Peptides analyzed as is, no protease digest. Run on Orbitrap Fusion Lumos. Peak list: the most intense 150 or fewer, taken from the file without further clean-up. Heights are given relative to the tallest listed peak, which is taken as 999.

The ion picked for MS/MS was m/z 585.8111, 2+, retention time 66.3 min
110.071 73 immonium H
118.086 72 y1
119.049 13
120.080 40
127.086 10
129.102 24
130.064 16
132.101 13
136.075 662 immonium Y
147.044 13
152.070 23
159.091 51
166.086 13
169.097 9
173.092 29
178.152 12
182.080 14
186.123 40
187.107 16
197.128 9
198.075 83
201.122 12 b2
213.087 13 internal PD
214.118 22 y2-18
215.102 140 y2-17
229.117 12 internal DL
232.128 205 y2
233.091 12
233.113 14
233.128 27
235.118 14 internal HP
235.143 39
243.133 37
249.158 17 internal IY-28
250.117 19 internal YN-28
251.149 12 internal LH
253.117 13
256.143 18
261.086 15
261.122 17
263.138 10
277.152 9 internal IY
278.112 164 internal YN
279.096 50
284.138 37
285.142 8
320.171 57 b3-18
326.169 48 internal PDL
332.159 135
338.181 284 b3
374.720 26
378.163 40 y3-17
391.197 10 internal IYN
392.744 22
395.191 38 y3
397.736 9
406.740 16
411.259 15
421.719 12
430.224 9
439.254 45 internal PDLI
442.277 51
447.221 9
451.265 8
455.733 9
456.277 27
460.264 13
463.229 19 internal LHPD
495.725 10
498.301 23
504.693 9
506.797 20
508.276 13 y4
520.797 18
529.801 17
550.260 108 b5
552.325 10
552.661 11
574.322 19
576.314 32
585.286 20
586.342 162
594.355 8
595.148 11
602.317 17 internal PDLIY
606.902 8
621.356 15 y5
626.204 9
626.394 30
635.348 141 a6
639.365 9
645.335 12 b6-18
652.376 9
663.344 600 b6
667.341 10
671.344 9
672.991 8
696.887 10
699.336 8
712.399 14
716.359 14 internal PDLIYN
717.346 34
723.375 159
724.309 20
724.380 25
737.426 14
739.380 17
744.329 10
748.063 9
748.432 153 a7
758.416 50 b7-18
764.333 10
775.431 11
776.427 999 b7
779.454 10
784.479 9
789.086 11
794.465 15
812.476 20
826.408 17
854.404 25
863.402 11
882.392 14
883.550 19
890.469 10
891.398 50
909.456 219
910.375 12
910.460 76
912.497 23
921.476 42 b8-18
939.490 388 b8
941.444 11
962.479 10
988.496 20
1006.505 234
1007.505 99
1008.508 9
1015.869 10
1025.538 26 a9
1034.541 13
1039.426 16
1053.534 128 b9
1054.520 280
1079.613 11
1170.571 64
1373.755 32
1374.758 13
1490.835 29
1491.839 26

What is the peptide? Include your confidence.
SLHPDLIYNV
Confidence in the match: confident

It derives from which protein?
Coronin-1B (CORO1B, Q9BR76, Homo sapiens), residues 173 to 182.

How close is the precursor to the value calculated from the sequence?
The calculated m/z equals 585.8113; accordingly, the error equals -0.4 ppm.

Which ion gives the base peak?
m/z 776.427 corresponds to b7, i.e. the first 7 residues (SLHPDLI), charge 1+.